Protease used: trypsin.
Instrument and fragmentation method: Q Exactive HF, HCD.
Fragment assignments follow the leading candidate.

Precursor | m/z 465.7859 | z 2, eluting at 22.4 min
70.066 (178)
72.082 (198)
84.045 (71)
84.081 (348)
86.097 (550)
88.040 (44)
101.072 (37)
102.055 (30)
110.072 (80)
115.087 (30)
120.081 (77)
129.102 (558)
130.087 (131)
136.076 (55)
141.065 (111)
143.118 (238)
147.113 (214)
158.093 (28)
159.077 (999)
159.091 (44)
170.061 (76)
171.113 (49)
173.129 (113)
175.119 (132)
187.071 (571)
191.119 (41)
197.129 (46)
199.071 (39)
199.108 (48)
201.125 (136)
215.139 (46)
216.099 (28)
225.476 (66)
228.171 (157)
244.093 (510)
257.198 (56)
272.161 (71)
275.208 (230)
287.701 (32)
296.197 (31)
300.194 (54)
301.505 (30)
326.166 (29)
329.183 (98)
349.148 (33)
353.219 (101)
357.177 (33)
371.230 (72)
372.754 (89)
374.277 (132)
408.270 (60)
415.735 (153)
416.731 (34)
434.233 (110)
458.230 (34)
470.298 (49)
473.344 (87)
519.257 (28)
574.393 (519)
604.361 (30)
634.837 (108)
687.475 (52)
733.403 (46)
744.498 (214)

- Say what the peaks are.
  147.113	y1
275.208	y2
374.277	y3
473.344	y4
574.393	y5
287.701	y5²⁺
687.475	y6
744.498	y7
372.754	y7²⁺
408.270	y8²⁺
187.071	b2
244.093	b3
357.177	b4
129.102	y1-H2O
130.087	y1-NH3
257.198	y2-H2O
88.040	a1
159.077	a2
216.099	a3
329.183	a4
143.118	internal GI-CO
171.113	internal GI
173.129	internal TV-CO
197.129	internal IT-H2O
201.125	internal TV
215.139	internal IT
228.171	internal VK
272.161	internal GIT
300.194	internal TVV
371.230	internal GITV
72.082	imm V
84.081	imm K-NH3
86.097	imm L/I

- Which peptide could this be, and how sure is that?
  DAGITVVKK, very strong

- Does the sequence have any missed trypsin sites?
  The number of missed sites is 1: after K8.

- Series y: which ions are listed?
  y1, y2, y3, y4, y5, y6, y7 and y8.